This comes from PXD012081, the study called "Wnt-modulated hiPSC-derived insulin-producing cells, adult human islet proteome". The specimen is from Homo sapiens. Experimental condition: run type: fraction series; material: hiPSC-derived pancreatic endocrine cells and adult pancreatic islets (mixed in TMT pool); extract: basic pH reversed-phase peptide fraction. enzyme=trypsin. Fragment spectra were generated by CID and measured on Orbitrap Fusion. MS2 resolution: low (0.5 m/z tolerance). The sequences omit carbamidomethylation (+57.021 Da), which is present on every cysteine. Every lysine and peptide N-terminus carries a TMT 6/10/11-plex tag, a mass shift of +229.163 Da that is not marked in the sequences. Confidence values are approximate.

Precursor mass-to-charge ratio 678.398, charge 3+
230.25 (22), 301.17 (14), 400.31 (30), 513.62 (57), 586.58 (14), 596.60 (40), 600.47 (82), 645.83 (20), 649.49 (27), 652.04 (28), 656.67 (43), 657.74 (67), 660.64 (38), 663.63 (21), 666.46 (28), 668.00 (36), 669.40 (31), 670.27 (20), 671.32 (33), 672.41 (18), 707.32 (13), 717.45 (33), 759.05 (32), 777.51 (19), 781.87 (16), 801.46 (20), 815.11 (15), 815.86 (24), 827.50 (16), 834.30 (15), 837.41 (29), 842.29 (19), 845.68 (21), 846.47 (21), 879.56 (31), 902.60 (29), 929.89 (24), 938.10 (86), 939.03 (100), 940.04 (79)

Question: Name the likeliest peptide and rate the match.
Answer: LQELEKYPGIQTR [0.99]

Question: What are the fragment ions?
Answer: 596.60: y8++; 600.47: b6++ or b3; 652.04: y9-H2O++; 660.64: y9++; 671.32: y6; 672.41: y6 13C; 717.45: y10++; 759.05: b9++; 781.87: y11++; 815.86: b10++; 834.30: y7; 842.29: b5; 846.47: y12++; 879.56: b11++; 929.89: b12++